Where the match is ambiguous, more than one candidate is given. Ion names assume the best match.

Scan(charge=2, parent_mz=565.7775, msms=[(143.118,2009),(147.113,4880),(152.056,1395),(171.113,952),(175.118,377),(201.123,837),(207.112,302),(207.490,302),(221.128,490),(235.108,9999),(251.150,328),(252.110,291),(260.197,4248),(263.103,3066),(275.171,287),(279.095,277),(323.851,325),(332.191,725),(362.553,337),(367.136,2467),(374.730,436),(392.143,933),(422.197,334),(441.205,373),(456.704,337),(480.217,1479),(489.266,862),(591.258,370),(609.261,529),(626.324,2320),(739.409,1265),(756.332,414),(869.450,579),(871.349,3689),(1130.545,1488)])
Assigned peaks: 147.113 -> y1 +K | 260.197 -> y2 +I | 489.266 -> y4 +ND | 626.324 -> y5 +H | 739.409 -> y6 +L | 263.103 -> b2 +DF | 392.143 -> b3 +E | 756.332 -> b6 +LHN | 871.349 -> b7 +D | 235.108 -> a2 | 1130.545 -> parent | 251.150 -> internal LH | 252.110 -> internal HN | 367.136 -> internal HND | 480.217 -> internal LHND
Possible sequences:
1. DFELHNDIK | almost certain, 99%
Modified residues: none | Calculated mass: 1129.5404 Da | Precursor mass error: +0.1 ppm | Backbone bonds with an ion: 7 of 8 | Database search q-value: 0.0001 | Organism: Caenorhabditis elegans | Observed mass: 1129.540 Da | Order not fixed by the main ion series: D1-F2

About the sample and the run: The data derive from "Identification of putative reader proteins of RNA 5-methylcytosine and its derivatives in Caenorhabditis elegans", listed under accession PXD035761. Biological source: Caenorhabditis elegans. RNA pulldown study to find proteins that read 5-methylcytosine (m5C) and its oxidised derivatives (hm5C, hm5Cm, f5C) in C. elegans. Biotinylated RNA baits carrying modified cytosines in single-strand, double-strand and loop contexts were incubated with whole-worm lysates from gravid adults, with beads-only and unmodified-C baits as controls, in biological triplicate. Recorded for this sample: material: whole worm lysate, RNA bait pulldown; time: gravid adult; medium: NGM plates with E. coli HB101. Protease: trypsin. Measurements were performed with Q Exactive as the instrument. The peak lists were processed by MaxQuant, which moves fragments of known charge to their 1+ m/z.